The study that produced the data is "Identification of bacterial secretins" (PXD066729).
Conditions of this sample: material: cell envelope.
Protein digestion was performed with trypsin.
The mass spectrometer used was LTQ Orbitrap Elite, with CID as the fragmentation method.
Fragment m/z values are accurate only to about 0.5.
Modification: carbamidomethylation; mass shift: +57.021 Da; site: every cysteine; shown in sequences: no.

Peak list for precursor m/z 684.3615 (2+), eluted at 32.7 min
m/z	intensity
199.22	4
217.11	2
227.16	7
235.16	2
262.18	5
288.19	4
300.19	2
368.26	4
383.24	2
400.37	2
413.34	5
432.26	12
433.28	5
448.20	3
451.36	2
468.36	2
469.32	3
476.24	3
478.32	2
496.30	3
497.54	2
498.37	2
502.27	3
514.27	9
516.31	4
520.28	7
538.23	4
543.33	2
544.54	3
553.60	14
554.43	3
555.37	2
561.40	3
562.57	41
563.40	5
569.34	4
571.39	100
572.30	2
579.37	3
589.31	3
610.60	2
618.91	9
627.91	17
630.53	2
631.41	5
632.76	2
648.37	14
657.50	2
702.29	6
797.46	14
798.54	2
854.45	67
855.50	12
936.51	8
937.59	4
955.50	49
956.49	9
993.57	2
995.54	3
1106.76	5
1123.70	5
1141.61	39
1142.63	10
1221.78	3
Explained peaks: y2 = 262.18, y4 = 432.26, y5 = 569.34, y7 = 797.46, y8 = 854.45, y9 = 955.50, y10 = 1141.61, y11^2 = 627.91, b2 = 227.16, b3 = 413.34, b4 = 514.27, b5 = 571.39, b6 = 702.29, b8 = 936.51, b9 = 993.57, b10 = 1106.76, b11 = 1221.78, y6-H2O = 648.37, y10-H2O^2 = 562.57, y11-H2O^2 = 618.91, b4-H2O = 496.30, a2 = 199.22, a5 = 543.33, b5 isotope = 572.30, y7 isotope = 798.54, y8 isotope = 855.50, b8 isotope = 937.59, y9 isotope = 956.49, y10 isotope = 1142.63
Best hit: ILWTGMPHGLDK 99%
PTMs: none | Elemental formula: C63H98N16O16S | Monoisotopic mass: 1366.7067 Da | Error: +1.2 ppm | Bond coverage: 11 of 11